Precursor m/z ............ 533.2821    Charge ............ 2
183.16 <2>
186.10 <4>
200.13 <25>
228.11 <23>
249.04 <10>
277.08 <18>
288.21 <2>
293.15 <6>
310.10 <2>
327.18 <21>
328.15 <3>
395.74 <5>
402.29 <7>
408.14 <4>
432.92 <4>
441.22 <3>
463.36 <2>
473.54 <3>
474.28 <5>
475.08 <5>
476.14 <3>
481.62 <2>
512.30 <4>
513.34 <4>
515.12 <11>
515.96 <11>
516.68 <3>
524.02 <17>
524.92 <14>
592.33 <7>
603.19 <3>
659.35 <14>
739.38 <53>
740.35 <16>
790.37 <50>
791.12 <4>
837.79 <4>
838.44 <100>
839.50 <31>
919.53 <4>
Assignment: NIVFESATGK
Estimated confidence: near certain, 99%
PTMs: none; Theoretical neutral mass: 1064.5502 Da; Error: -0.5 ppm; Backbone bonds with an ion: 5 of 9; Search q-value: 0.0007; Stretches of unproven order: N1-I2, S6-G9
Explained peaks:
183.16 <2> ?
186.10 <4> y2-H2O
200.13 <25> a2
228.11 <23> b2
249.04 <10> ?
277.08 <18> ?
288.21 <2> y3-NH3
293.15 <6> ?
310.10 <2> b3-NH3
327.18 <21> b3
328.15 <3> ?
395.74 <5> ?
402.29 <7> ?
408.14 <4> ?
432.92 <4> ?
441.22 <3> ?
463.36 <2> y5
473.54 <3> ?
474.28 <5> b4
475.08 <5> ?
476.14 <3> ?
481.62 <2> ?
512.30 <4> ?
513.34 <4> ?
515.12 <11> ?
515.96 <11> ?
516.68 <3> ?
524.02 <17> prec-H2O^2
524.92 <14> ?
592.33 <7> y6
603.19 <3> b5
659.35 <14> ?
739.38 <53> y7
740.35 <16> y7 isotope
790.37 <50> ?
791.12 <4> ?
837.79 <4> ?
838.44 <100> y8
839.50 <31> y8 isotope
919.53 <4> b9

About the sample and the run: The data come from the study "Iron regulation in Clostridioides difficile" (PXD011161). Source organism: Clostridioides difficile 050-P50-2011. Cells lysed by sonication in urea/thiourea/CHAPS buffer, acetone precipitation, SDS-PAGE with lanes cut into 10 slices, in-gel trypsin digestion; nanoLC (self-packed C18, 80 min acetic acid/acetonitrile gradient) on an Orbitrap Elite. Conditions of this sample: material: cells (cytoplasmic proteome); genotype: wild type; treatment: high iron; dose: 15 µM iron; time: exponential growth phase; medium: Clostridium difficile minimal medium (CDMM). The proteins underwent trypsin digestion. Acquisition details: instrument LTQ Orbitrap Elite, fragmentation CID. MS2 resolution: low (0.5 m/z tolerance).